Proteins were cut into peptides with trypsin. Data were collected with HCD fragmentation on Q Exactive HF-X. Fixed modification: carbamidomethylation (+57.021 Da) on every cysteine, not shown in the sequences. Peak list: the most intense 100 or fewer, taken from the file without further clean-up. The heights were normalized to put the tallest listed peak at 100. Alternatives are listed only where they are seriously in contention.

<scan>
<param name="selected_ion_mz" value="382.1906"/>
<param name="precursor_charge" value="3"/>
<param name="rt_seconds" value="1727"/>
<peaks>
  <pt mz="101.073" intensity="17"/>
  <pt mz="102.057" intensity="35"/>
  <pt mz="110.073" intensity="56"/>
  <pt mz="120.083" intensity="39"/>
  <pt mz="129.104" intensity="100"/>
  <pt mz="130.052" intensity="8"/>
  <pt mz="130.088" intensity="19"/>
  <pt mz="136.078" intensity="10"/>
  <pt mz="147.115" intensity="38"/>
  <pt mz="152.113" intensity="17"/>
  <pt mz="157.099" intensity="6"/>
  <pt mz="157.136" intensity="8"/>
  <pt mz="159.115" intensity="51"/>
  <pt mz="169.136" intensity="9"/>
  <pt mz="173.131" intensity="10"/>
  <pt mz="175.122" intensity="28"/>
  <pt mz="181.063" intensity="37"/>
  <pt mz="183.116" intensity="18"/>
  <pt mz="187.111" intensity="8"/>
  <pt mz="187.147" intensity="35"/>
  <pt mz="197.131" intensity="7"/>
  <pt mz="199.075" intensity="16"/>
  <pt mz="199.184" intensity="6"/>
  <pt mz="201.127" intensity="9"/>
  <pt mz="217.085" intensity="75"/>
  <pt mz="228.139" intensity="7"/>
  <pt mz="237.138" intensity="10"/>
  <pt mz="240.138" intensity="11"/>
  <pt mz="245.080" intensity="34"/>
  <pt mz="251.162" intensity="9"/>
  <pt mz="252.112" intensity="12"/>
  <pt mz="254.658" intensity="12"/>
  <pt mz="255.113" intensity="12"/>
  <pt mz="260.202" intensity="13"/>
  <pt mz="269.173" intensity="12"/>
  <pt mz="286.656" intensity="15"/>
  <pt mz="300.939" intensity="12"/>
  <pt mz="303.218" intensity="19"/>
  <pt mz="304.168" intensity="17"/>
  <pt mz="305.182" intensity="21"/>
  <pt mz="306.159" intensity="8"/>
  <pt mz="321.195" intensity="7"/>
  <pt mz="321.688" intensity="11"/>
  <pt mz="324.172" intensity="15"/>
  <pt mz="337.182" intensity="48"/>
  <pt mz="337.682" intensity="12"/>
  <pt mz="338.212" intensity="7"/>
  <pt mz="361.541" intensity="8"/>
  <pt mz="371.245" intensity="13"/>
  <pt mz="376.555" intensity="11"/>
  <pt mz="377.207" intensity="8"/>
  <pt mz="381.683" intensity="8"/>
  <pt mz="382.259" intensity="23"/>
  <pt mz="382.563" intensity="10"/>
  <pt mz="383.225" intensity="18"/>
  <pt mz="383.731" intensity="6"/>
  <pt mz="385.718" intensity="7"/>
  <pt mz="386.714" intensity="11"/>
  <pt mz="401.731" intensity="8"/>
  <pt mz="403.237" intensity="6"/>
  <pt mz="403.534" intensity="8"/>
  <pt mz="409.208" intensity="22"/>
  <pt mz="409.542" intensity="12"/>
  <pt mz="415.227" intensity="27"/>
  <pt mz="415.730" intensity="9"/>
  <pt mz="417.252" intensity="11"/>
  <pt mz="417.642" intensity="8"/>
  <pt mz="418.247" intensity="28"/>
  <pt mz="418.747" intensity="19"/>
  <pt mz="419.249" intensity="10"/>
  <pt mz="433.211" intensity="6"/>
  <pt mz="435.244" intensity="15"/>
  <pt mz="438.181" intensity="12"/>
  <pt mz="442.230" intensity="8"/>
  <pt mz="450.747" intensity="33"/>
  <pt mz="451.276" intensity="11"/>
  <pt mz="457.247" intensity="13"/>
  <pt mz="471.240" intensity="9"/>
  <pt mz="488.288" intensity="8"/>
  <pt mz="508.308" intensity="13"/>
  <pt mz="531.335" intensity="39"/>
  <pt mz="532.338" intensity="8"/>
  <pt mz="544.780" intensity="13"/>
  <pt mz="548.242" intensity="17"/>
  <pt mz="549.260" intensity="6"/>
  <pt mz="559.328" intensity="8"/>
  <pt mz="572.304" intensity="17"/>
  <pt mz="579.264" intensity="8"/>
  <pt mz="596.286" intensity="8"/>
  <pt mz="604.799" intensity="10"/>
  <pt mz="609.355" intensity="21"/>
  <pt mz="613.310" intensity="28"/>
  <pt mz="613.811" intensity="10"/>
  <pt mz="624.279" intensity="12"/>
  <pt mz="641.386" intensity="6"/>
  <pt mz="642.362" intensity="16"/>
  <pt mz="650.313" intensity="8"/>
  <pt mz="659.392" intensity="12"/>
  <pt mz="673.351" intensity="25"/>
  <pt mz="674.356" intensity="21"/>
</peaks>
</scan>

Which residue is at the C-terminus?
R, that is, arginine.

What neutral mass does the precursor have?
Result 1143.550 Da; calc: (m/z − 1.00728) × 3.

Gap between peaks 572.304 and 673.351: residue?
Gap: 101.047 | Match: threonine (T) | Residue mass: 101.048

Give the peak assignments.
[(217.09, "a2"), (110.07, "H immonium"), (337.18, "y5^2"), (102.06, "E immonium"), (245.08, "b2"), (450.75, "y8^2"), (175.12, "y1"), (415.23, "y7^2"), (673.35, "y5"), (609.36, "y5-64"), (305.18, "y5-64^2"), (418.75, "y8-64^2"), (383.23, "y7-64^2"), (572.30, "y4"), (435.24, "y3"), (286.66, "y4^2"), (371.25, "y3-64"), (508.31, "y4-64"), (337.68, "y5^2 M+1"), (254.66, "y4-64^2"), (386.71, "y6^2"), (419.25, "y8-64^2 M+1"), (415.73, "y7^2 M+1"), (442.23, "y8-17^2"), (228.14, "internal-AGV")]

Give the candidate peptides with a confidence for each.
DEAGVTHM(ox)LR (high, 99%)
Looks chimeric with: TIEKDAALER, 3+, precursor 382.55. Ions: y2 304.17, y3 417.25, y4 488.29, y5 559.33, y6 674.36